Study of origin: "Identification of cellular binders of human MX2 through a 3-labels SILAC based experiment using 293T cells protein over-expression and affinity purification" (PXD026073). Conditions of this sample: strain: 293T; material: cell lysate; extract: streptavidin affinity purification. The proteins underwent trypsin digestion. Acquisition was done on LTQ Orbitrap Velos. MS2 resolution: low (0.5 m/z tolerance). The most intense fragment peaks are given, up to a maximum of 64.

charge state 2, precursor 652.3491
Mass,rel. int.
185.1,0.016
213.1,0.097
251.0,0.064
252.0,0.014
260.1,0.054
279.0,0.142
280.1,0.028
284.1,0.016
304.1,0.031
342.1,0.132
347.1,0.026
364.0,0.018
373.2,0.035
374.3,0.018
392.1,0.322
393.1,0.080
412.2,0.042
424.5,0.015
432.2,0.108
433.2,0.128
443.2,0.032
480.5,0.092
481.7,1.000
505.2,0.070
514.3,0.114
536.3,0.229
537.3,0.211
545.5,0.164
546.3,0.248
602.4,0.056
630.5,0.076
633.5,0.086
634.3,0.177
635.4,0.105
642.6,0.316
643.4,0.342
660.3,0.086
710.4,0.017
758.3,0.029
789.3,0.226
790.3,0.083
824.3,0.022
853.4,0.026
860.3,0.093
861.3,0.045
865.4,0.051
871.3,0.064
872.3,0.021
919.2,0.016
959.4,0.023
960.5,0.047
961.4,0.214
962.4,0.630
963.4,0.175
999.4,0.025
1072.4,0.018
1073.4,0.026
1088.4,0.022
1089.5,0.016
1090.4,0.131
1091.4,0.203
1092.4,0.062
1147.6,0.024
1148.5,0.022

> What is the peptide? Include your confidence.
1. IVEPPENIQEK(+8)	90%

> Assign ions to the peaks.
  185.1 a2
  213.1 b2
  284.1 y2
  342.1 b3
  412.2 y3
  433.2 y7²⁺
  481.7 y8²⁺
  536.3 b5
  546.3 y9²⁺
  643.4 parent-H2O²⁺
  865.4 y7
  962.4 y8
  963.4 y8+i
  1073.4 y9-H2O
  1091.4 y9
  1092.4 y9+i

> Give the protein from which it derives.
CCR4-NOT transcription complex subunit 1 (CNOT1, A5YKK6), residues 1088 to 1098.